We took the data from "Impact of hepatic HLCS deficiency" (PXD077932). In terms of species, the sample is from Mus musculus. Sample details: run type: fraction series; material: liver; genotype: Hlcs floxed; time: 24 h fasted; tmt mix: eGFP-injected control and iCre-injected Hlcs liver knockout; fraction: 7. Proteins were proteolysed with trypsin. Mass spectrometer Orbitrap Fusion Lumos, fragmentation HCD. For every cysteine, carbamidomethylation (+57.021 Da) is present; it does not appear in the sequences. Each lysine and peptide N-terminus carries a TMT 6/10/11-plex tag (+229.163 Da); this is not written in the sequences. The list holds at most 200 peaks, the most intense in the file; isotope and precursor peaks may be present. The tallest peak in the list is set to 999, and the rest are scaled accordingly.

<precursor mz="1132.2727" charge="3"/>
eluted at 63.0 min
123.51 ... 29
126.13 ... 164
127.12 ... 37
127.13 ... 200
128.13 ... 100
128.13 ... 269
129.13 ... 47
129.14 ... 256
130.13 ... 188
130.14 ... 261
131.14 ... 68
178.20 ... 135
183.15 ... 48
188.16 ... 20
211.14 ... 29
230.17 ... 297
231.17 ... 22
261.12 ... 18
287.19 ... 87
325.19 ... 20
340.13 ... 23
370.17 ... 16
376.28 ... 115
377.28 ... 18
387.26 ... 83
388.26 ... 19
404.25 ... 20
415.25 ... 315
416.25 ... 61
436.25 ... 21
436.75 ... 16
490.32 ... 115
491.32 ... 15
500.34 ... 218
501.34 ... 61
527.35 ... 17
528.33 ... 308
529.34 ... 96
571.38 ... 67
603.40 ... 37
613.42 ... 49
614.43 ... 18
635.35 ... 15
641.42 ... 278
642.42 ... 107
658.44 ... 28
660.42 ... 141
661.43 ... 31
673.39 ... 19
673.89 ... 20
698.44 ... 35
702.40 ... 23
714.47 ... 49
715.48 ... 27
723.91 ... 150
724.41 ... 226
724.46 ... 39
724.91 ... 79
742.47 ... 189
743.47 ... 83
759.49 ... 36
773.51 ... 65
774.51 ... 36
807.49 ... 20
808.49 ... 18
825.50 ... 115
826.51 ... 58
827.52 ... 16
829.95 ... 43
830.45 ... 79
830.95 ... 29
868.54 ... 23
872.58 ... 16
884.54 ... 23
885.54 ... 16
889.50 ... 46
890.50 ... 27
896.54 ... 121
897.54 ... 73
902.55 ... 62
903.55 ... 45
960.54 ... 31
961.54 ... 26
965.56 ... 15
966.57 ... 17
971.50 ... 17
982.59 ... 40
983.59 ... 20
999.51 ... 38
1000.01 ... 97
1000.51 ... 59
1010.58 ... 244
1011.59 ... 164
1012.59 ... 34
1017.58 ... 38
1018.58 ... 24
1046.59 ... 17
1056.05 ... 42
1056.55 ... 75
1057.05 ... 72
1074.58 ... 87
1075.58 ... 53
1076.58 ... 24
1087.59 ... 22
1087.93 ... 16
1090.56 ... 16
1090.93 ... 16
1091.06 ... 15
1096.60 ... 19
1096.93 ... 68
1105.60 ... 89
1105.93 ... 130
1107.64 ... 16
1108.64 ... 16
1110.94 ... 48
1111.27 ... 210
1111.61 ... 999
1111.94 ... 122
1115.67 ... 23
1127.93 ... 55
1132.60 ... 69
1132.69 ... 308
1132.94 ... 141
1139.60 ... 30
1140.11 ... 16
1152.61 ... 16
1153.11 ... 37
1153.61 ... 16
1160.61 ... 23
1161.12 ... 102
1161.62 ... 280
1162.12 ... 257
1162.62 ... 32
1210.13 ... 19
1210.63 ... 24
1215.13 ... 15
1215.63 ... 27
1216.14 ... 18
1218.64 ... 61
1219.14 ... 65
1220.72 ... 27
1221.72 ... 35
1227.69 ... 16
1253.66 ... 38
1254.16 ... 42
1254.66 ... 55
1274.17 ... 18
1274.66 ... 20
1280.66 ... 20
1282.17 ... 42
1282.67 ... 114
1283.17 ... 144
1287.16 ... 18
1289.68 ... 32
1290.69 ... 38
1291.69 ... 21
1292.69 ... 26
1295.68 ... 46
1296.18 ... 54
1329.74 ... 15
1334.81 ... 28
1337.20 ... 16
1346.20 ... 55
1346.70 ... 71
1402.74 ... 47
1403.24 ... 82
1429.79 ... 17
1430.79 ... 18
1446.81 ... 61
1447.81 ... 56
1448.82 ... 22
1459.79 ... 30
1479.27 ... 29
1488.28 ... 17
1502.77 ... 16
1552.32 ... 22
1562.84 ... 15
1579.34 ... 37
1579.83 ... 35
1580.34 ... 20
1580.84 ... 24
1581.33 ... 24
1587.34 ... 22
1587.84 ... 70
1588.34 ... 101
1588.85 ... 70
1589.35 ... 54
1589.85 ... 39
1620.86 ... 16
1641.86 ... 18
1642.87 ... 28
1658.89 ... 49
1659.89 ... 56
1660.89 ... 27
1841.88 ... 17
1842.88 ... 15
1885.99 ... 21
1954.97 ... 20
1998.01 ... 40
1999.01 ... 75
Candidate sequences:
#1 GQILTM[Oxidation]ANPIIGN[Ammonia-loss]GGAPDTTARDELGLNK	70%
Observed mass: 3393.796 Da
Ions assigned: 415.25: b2+, 528.33: b3+, 230.17: whole tag, 641.42: b4+, 128.13: reporter, 130.14: reporter, 129.14: reporter, 1010.58: b8-CH4SO+, 724.41: y11++ isotope, 500.34: a3+, 127.13: reporter, 742.47: b5+, 130.13: reporter, 126.13: reporter, 1011.59: b8-CH4SO+ isotope, 723.91: y11++, 660.42: y4+, 896.54: b7-CH4SO+, 825.50: b6-CH4SO+, 490.32: y2+, 376.28: y1+, 642.42: b4+ isotope, 1161.12: y21++, 128.13: reporter, 529.34: b3+ isotope, 287.19: b1+, 1074.58: b8+, 743.47: b5+ isotope, 387.26: y5++, 724.91: y11++ 2nd isotope, 830.45: y13++ isotope, 1056.55: y19++ isotope, 1999.01: y18+ isotope, 897.54: b7-CH4SO+ isotope, 1057.05: y19++ 2nd isotope, 131.14: reporter, 773.51: y5+, 902.55: y6+, 1446.81: y11+, 416.25: b2+ isotope, 501.34: a3+ isotope, 826.51: b6-CH4SO+ isotope, 1659.89: y13+ isotope, 1447.81: y11+ isotope, 1254.66: y23++ 2nd isotope, 1075.58: b8+ isotope, 714.47: a5+, 613.42: a4+, 1658.89: y13+, 1110.94: p-CH4SO+++, 129.13: reporter, 889.50: b6+, 903.55: y6+ isotope, 829.95: y13++, 1056.05: y19++, 1254.16: y23++ isotope, 1998.01: y18+, 724.46: b5-H2O+, 1253.66: y23++, 1017.58: y7+, 999.51: y18++, 603.40: y3+, 127.12: reporter, 1153.11: y21-NH3++ isotope, 774.51: y5+ isotope, 1221.72: b10-CH4SO+ isotope, 1012.59: b8-CH4SO+ 2nd isotope, 661.43: y4+ isotope, 960.54: b7+, 830.95: y13++ 2nd isotope, 1642.87: y13-NH3+ isotope, 890.50: b6+ isotope, 1220.72: b10-CH4SO+, 715.48: a5+ isotope, 1660.89: y13+ 2nd isotope, 961.54: b7+ isotope, 1076.58: b8+ 2nd isotope, 1018.58: y7+ isotope, 884.54: y6-H2O+, 231.17: whole tag isotope, 1448.82: y11+ 2nd isotope, 673.89: y10++ isotope, 325.19: int. NPI, 673.39: y10++, 614.43: a4+ isotope, 1641.86: y13-NH3+, 377.28: y1+ isotope, 1430.79: y11-NH3+ isotope, 1046.59: a8+, 1429.79: y11-NH3+, 827.52: b6-CH4SO+ 2nd isotope, 1108.64: b9-CH4SO+ isotope, 885.54: y6-H2O+ isotope, 1152.61: y21-NH3++, 1153.61: y21-NH3++ 2nd isotope, 1107.64: b9-CH4SO+, 1227.69: y9-NH3+, 491.32: y2+ isotope